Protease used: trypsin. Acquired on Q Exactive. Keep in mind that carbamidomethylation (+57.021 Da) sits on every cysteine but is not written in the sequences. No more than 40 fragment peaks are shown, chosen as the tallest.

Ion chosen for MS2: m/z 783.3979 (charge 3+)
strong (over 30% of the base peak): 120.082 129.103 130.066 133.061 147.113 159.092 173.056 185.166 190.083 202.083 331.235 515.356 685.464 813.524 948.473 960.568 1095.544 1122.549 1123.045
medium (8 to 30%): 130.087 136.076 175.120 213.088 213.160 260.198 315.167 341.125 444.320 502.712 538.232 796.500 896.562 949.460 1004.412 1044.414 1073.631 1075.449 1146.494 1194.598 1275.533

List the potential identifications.
1. VIGASM(+15.99)CGPDAAEIM(+15.99)QGIAIALK	99%

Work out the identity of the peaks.
685.46: y7 | 960.57: y9 | 331.24: y3 | 147.11: y1 | 185.17: a2 | 129.10: y1-H2O | 515.36: y5 | 813.52: y8 | 1075.45: b11 | 796.50: y8-NH3 | 1275.53: b13 | 896.56: y9-CH4SO | 260.20: y2 | 1004.41: b10 | 130.09: y1-NH3 | 213.16: b2 | 1146.49: b12 | 1073.63: y10 | 444.32: y4

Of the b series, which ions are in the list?
b2, b10, b11, b12 and b13.